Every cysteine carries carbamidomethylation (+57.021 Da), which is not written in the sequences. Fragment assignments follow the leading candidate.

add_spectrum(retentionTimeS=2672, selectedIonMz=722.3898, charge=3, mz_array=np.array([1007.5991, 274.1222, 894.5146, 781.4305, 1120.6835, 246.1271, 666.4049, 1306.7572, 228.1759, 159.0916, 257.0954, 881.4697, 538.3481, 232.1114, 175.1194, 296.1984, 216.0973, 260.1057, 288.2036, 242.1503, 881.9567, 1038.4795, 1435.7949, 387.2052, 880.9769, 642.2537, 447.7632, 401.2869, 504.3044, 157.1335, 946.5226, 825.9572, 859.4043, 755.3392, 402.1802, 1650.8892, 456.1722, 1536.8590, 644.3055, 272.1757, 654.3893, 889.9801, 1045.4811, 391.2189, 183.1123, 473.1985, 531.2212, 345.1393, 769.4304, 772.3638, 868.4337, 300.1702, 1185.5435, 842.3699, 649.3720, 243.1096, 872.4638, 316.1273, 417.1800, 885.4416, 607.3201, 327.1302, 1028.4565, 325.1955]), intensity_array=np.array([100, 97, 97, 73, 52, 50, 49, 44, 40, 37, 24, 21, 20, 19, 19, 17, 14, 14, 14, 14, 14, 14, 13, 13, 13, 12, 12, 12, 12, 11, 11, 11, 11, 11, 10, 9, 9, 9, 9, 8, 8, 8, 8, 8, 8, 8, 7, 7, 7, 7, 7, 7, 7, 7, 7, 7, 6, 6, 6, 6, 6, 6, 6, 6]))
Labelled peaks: y1 = 175.1194; y2 = 288.2036; y3 = 401.2869; y4 = 538.3481; y5 = 666.4049; y6 = 781.4305; y6^2+ = 391.2189; y7 = 894.5146; y7^2+ = 447.7632; y8 = 1007.5991; y8^2+ = 504.3044; y9 = 1120.6835; y10 = 1306.7572; y11 = 1435.7949; y12 = 1536.8590; y13 = 1650.8892; y13^2+ = 825.9572; y14^2+ = 889.9801; y15^2+ = 946.5226; b2 = 274.1222; b3 = 387.2052; b7 = 859.4043; b8 = 1045.4811; y5-NH3 = 649.3720; y5-NH3^2+ = 325.1955; y14-H2O^2+ = 880.9769; y14-NH3^2+ = 881.4697; b7-NH3 = 842.3699; b8-NH3 = 1028.4565; a2 = 246.1271; int. NT = 216.0973; int. LQ = 242.1503; int. QN = 243.1096; int. WL-CO = 272.1757; int. WL = 300.1702; int. EW = 316.1273; int. NTE-H2O = 327.1302; int. NTE = 345.1393; int. CLQ = 402.1802; int. TEW = 417.1800; int. QNTE = 473.1985; int. NTEW = 531.2212; immonium W = 159.0916
ID: LCLQNTEWLLLDQHILR
Confidence: 99%
Alternatives: none in contention
Formula: C97H157N27O27S
Calculated monoisotopic mass: 2164.1463 Da
Protein match: Carboxylic ester hydrolase (CES5A, F7C7A8)
Residues: 93-109

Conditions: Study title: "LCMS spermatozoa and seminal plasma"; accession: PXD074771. The sample was obtained from Equus caballus. Sample conditions: material: seminal plasma. The protease used was trypsin. Which instrument and fragmentation? Q Exactive HF and HCD.